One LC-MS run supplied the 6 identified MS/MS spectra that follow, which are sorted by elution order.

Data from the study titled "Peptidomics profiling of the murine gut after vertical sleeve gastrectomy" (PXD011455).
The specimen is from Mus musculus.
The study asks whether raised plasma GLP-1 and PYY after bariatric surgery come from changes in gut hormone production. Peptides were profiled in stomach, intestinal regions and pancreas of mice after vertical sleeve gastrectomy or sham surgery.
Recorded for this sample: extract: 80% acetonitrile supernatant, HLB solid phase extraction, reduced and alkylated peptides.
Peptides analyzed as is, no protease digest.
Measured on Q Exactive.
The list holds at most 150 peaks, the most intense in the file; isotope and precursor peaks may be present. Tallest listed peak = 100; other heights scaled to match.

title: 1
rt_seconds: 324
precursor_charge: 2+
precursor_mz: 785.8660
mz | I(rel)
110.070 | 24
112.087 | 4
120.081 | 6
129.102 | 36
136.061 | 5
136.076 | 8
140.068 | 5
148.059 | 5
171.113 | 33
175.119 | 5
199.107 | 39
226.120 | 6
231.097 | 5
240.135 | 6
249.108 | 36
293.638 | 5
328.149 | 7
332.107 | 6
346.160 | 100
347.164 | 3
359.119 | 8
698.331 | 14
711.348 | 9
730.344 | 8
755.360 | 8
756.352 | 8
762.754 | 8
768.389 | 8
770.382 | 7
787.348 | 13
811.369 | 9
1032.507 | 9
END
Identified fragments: 346.160 y3, 199.107 internal-PT, 249.108 y2, 171.113 b2, 698.331 y7, 359.119 internal-DDQ, 755.360 y8, 328.149 y3-H2O, 332.107 internal-TDD, 148.059 y1, 231.097 y2-H2O, 347.164 y3 M+1
Plausible peptides:
* GLTDDQVSGPPSAPTE | 0.90
Modified residues: none
Calculated monoisotopic mass: 1569.7158 Da
Intensity explained: 59%
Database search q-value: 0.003
Protein's organism: Mus musculus
Precursor neutral mass: 1569.717 Da

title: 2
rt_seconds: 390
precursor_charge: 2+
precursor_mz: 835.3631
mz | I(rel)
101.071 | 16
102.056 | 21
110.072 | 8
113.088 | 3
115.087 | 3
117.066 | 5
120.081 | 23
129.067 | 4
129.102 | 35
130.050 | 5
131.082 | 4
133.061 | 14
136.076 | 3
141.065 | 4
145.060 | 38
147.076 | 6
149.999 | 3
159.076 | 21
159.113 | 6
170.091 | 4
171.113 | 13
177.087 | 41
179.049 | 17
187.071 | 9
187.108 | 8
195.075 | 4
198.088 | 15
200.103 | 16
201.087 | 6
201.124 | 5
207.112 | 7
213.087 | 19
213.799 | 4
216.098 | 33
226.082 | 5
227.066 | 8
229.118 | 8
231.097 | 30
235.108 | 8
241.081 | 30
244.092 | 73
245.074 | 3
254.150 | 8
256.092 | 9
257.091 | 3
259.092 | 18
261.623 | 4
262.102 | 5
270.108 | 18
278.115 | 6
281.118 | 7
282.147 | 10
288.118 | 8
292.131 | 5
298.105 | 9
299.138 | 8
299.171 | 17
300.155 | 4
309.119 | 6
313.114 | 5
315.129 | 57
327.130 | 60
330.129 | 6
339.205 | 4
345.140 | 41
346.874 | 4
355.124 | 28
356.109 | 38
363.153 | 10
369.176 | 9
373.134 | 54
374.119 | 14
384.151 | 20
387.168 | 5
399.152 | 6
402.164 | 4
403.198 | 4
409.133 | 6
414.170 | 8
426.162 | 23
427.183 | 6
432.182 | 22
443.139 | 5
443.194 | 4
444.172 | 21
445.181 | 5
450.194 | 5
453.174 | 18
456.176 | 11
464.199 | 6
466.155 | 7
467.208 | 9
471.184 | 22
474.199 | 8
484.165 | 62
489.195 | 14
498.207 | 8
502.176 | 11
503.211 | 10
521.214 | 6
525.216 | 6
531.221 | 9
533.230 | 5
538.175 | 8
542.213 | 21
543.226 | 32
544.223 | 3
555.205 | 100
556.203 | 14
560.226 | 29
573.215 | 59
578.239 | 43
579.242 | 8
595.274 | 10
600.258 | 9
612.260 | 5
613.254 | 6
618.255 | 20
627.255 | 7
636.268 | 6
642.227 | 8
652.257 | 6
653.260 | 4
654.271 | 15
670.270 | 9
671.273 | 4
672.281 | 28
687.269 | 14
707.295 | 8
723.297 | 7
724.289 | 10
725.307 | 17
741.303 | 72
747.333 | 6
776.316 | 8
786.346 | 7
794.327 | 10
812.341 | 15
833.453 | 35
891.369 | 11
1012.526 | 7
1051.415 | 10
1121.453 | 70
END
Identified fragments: 555.205 b5-H2O, 244.092 internal-DQ, 741.303 b7-H2O, 484.165 b4-H2O, 573.215 b5, 315.129 internal-DQA, 373.134 internal-EDQ, 578.239 y7, 345.140 y4-H2O, 177.087 y2, 356.109 b3-H2O, 145.060 internal-GS, 216.098 y3-H2O, 231.097 a2, 241.081 b2-H2O, 560.226 y7-H2O, 355.124 internal-EDQ-H2O, 672.281 b6, 120.081 imm F, 102.056 a1, 159.076 y2-H2O, 444.172 internal-EDQA, 259.092 b2, 270.108 internal-GTE-H2O, 725.307 y8, 299.171 internal-QAV, 200.103 internal-QA, 101.071 imm Q, 812.341 y9, 654.271 b6-H2O, 374.119 b3, 556.203 b5-H2O M+1, 171.113 internal-AV, 502.176 b4, 794.327 y9-H2O, 363.153 y4, 503.211 y6-H2O, 187.071 internal-EG, 707.295 y8-H2O, 288.118 internal-GTE, 579.242 y7 M+1, 187.108 internal-VS, 235.108 internal-SF, 207.112 internal-SF-CO, 464.199 y5, 521.214 y6, 159.113 internal-VS-CO, 117.066 internal-GS-CO, 292.131 internal-SFG
Plausible peptides:
* EEDQAVSVSFGGTEGSA | 0.99
Modified residues: none
Calculated monoisotopic mass: 1668.7115 Da
Intensity explained: 57%
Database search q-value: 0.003
Precursor neutral mass: 1668.712 Da

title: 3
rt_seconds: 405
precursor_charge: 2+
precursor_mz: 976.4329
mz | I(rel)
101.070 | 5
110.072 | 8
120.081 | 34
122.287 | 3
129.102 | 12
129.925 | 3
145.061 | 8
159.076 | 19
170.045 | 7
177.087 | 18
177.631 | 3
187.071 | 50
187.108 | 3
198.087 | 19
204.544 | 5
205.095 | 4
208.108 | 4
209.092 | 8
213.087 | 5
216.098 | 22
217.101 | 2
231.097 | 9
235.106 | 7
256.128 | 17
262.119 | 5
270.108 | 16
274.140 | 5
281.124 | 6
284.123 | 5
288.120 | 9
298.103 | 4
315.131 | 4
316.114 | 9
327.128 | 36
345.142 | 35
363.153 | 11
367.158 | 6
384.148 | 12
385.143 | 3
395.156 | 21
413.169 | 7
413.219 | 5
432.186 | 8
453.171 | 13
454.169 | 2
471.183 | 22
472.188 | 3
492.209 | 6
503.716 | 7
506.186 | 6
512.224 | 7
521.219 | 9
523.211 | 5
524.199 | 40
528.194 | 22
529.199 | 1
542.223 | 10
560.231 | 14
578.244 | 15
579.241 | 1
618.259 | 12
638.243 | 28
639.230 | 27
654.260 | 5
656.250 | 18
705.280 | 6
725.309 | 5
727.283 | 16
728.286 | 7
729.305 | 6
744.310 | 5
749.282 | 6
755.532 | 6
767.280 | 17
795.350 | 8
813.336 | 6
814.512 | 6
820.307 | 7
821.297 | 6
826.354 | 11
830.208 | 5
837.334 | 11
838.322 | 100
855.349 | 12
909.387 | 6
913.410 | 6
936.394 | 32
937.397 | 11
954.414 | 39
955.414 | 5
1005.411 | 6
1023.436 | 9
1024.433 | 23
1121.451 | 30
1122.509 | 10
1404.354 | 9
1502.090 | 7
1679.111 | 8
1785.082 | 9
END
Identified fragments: 838.322 b8-NH3, 187.071 internal-GE, 524.199 b5-NH3, 954.414 b9, 345.142 y4-H2O, 120.081 imm F, 638.243 b6-H2O, 639.230 b6-NH3, 528.194 internal-PGEED, 216.098 y3-H2O, 395.156 b4-NH3, 159.076 y2-H2O, 177.087 y2, 656.250 b6, 256.128 internal-SVS-H2O, 767.280 b7-NH3, 270.108 internal-GTE-H2O, 578.244 y7, 560.231 y7-H2O, 855.349 b8, 837.334 b8-H2O, 363.153 y4, 1122.509 b11-H2O, 1023.436 b10-H2O, 288.120 internal-GTE, 231.097 internal-TE, 316.114 internal-GEE, 521.219 y6, 209.092 b2-NH3, 145.061 internal-GS, 235.106 internal-SF, 413.169 internal-PGEE, 955.414 b9 M+1, 274.140 internal-SVS, 101.070 a1, 523.211 b5-H2O, 262.119 internal-FGG, 725.309 y8, 213.087 internal-TE-H2O, 284.123 internal-PGE, 298.103 internal-GEE-H2O, 315.131 internal-DQA, 205.095 internal-FG, 208.108 b2-H2O, 187.108 internal-VS, 217.101 y3-H2O M+1, 529.199 internal-PGEED M+1
Plausible peptides:
* QPGEEDQAVSVSFGGTEGSA | 0.90
Modified residues: none
Calculated monoisotopic mass: 1950.8443 Da
Intensity explained: 60%
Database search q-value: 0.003
Protein's organism: Mus musculus
Precursor neutral mass: 1950.851 Da

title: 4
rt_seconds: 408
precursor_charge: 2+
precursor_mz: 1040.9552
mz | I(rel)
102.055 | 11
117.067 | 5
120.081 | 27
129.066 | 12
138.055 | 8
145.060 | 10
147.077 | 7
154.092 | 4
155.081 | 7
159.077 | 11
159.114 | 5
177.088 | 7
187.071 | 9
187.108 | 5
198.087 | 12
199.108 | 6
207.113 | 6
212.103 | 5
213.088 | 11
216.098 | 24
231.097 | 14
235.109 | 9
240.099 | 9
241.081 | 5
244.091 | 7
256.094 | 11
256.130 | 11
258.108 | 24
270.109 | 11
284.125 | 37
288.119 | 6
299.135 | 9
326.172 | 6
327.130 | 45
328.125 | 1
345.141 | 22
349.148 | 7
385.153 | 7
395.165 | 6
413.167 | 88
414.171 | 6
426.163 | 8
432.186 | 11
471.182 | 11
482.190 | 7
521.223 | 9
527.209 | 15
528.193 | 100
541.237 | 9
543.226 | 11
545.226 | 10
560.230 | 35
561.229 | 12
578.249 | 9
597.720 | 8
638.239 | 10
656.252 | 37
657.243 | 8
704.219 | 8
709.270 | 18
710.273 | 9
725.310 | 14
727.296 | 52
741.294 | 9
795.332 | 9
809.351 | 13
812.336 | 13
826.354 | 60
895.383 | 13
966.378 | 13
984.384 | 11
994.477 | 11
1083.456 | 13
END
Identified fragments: 528.193 internal-PGEED, 413.167 internal-PGEE, 656.252 internal-PGEEDQ, 284.125 internal-PGE, 560.230 y7-H2O, 120.081 imm F, 216.098 y3-H2O, 258.108 b2, 345.141 y4-H2O, 725.310 y8, 1083.456 b10, 812.336 y9, 966.378 b9-H2O, 561.229 y7-H2O M+1, 102.055 a1, 270.109 internal-GTE-H2O, 159.077 y2-H2O, 984.384 b9, 521.223 y6, 240.099 b2-H2O, 578.249 y7, 349.148 internal-SFGG, 177.088 y2, 288.119 internal-GTE, 414.171 internal-PGEE M+1, 241.081 b2-NH3
Plausible peptides:
* EQPGEEDQAVSVSFGGTEGSA | 0.85
* EQPGEDEQAVSVSFGGTEGSA | 0.05
Modified residues: none
Calculated monoisotopic mass: 2079.8869 Da
Intensity explained: 51%
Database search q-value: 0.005
Protein's organism: Mus musculus
Precursor neutral mass: 2079.896 Da

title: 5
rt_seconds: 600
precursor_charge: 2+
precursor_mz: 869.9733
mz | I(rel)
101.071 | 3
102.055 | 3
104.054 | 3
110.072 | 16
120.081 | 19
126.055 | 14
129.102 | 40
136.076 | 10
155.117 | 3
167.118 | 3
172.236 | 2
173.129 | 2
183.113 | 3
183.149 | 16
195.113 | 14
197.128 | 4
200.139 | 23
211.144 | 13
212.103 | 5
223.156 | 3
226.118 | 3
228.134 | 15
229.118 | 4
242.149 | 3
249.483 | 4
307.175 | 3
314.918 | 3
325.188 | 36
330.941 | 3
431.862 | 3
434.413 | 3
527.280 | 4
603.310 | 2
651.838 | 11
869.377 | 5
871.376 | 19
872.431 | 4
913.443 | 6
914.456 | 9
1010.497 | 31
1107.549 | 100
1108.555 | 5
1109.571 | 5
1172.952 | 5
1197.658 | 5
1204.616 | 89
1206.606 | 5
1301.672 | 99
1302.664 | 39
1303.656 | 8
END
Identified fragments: 1107.549 y11, 1301.672 y13, 1204.616 y12, 325.188 b3, 1010.497 y10, 200.139 a2, 183.149 internal-LP-CO, 228.134 b2, 195.113 internal-PP, 211.144 internal-LP, 913.443 y9, 1108.555 y11 M+1, 229.118 internal-DL, 307.175 b3-H2O, 167.118 internal-PP-CO, 104.054 imm M
Plausible peptides:
* NLPLPPPPPPRGGDLMA | 0.90
Modified residues: none
Calculated monoisotopic mass: 1737.9236 Da
Intensity explained: 63%
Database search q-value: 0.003
Protein's organism: Mus musculus
Precursor neutral mass: 1737.932 Da

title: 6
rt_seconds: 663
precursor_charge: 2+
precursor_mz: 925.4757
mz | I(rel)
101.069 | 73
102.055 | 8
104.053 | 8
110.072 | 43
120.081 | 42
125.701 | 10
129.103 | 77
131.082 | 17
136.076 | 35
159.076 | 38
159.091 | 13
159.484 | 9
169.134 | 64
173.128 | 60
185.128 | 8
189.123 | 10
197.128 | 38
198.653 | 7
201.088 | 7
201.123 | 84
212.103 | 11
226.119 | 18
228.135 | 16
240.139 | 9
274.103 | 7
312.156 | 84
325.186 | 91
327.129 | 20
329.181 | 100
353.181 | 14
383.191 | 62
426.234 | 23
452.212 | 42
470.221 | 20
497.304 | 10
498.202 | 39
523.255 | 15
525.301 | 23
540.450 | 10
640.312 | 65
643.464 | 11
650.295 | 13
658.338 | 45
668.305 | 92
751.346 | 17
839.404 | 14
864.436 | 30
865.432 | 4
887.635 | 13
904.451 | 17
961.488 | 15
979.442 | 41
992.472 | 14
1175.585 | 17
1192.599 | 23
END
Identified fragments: 329.181 b3, 325.186 internal-VQP, 312.156 b3-NH3, 201.123 b2, 101.069 imm Q, 383.191 internal-PDGL, 173.128 a2, 658.338 y7, 498.202 internal-PMGPD, 525.301 b5, 426.234 b4, 1192.599 b12, 327.129 internal-GPDG, 470.221 internal-PVDAS, 189.123 y2, 497.304 a5, 104.053 imm M, 274.103 internal-DAS
Plausible peptides:
* TVQPVPMGPDGLPVDASAV | 0.90
Modified residues: none
Calculated monoisotopic mass: 1848.9292 Da
Intensity explained: 46%
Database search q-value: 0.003
Precursor neutral mass: 1848.937 Da